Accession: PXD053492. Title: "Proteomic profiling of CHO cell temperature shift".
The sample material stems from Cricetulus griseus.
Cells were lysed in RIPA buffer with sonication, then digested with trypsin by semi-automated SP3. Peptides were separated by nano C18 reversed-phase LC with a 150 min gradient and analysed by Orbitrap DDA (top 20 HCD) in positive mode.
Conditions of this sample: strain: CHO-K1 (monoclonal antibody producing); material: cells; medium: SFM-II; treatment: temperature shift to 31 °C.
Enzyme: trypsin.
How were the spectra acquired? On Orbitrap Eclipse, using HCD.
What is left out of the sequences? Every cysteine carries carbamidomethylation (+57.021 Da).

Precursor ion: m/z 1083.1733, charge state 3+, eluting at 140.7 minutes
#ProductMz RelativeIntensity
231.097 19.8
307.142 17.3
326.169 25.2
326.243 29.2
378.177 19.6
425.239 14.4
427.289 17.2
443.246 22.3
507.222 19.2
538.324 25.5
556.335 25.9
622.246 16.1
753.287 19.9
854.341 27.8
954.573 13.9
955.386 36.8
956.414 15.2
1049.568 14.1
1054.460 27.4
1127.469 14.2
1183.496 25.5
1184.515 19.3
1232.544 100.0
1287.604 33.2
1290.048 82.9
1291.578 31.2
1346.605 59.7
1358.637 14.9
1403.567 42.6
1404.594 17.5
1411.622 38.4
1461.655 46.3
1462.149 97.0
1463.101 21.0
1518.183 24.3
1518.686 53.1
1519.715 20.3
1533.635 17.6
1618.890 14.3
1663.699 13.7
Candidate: VIITEIDPINALQAAMEGYEVTTMDEACK + a sodium ion in place of a proton (+21.982 Da) (site open) (0.90)
Taxon: Cricetulus griseus; Observed mass: 3246.498 Da
Matched peaks: y22^2 at 1232.544, y26^2 iso1 at 1462.149, y23^2 at 1290.048, y24^2 at 1346.605, y27^2 iso1 at 1518.686, y26^2 at 1461.655, y12 at 1403.567, y8 at 955.386, b3 at 326.243, y7 at 854.341, y9 at 1054.460, b5 at 556.335, b5-H2O at 538.324, y10 at 1183.496, internal-IDP at 326.169, y27^2 at 1518.183, y6 at 753.287, internal-TE at 231.097, y3 at 378.177, y4 at 507.222, y2 at 307.142, b4 at 427.289, y5 at 622.246, y20^2 at 1127.469